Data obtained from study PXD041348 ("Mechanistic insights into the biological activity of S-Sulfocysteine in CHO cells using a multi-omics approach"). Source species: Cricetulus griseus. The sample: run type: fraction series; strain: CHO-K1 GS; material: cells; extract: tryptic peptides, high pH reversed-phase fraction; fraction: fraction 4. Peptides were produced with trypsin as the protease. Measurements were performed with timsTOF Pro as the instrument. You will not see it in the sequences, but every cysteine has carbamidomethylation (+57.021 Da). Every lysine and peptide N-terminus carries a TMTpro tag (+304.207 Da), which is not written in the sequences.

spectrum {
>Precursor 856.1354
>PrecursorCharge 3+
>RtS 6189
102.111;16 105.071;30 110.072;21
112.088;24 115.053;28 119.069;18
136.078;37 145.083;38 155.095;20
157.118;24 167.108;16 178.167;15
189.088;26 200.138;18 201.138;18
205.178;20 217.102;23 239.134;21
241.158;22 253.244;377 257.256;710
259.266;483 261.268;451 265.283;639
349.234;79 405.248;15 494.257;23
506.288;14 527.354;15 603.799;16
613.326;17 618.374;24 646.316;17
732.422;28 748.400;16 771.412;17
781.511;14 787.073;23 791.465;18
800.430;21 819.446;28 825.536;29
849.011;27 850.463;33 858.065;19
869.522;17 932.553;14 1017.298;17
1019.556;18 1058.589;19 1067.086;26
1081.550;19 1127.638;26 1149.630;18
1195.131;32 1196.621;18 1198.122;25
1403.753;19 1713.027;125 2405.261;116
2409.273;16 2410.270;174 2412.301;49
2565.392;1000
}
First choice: EALNSLSQLSYSTSSSKR (0.90)
Modifications: only the fixed ones
Chemical formula: C97[13C]14H186N26[15N]4O38
Monoisotopic mass: 2565.3895 Da
Precursor mass error: -2.0 ppm
Intensity explained: 4%
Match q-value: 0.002
Neutral mass: 2565.384 Da
Stretches of unproven order: A2-L3, Q8-R18
Fragment ions: 112.088: imm R-NH3, 136.078: imm Y, 618.374: b3, 732.422: b4, 819.446: b5, 850.463: parent-NH3+++, 932.553: b6, 1019.556: b7, 1067.086: y17++